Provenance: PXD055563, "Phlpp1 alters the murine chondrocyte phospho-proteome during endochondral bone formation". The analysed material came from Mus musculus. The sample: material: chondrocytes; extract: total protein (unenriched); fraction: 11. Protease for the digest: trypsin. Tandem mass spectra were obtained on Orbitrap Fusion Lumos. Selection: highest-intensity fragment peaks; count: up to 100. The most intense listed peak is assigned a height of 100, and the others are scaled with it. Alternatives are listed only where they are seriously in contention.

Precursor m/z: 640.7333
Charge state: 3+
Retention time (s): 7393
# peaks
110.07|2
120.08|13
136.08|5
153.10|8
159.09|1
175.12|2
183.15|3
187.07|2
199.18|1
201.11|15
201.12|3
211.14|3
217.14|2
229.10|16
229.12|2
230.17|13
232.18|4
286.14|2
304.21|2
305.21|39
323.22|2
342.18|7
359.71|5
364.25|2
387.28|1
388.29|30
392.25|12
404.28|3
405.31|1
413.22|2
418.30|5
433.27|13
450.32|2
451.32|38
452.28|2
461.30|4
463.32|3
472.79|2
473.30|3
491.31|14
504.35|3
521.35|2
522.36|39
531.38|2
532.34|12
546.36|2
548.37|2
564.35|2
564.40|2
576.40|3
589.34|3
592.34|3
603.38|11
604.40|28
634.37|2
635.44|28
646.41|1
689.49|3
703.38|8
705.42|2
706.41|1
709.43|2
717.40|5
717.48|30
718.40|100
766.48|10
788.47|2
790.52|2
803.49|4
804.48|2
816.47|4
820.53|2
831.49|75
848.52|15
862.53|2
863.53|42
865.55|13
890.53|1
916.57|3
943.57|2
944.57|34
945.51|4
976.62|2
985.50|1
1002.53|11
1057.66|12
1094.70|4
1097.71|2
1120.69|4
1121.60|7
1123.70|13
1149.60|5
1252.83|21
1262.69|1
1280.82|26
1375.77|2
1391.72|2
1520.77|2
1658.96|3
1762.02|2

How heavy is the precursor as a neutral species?
It comes to 1919.178 Da, via (m/z − 1.00728) × 3.

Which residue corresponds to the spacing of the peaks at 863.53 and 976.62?
Between the peaks lies a gap of 113.09, matching leucine or isoleucine (L/I), for which the residue mass is 113.08.

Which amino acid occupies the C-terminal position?
K, lysine.

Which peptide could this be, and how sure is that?
(tmtpro)-QVADIILPMLAK(tmtpro), 99%

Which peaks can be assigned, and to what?
183.15 (int(LP-28)); 187.07 (int(AD)); 201.11 (int(PM-28)); 201.12 (int(DI-28)); 211.14 (int(LP)); 229.10 (int(PM)); 229.12 (int(DI)); 286.14 (int(VAD)); 305.21 (tag ion); 342.18 (int(LPM)); 413.22 (int(PMLA)); 433.27 (b1); 451.32 (y1); 504.35 (a2); 522.36 (y2); 532.34 (b2); 603.38 (b3); 635.44 (y3); 718.40 (b4); 766.48 (y4); 803.49 (a5); 831.49 (b5); 863.53 (y5); 916.57 (a6); 944.57 (b6); 976.62 (y6); 1057.66 (b7)

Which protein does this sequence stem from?
Huntingtin (Htt, P42859), residues 1589 to 1600.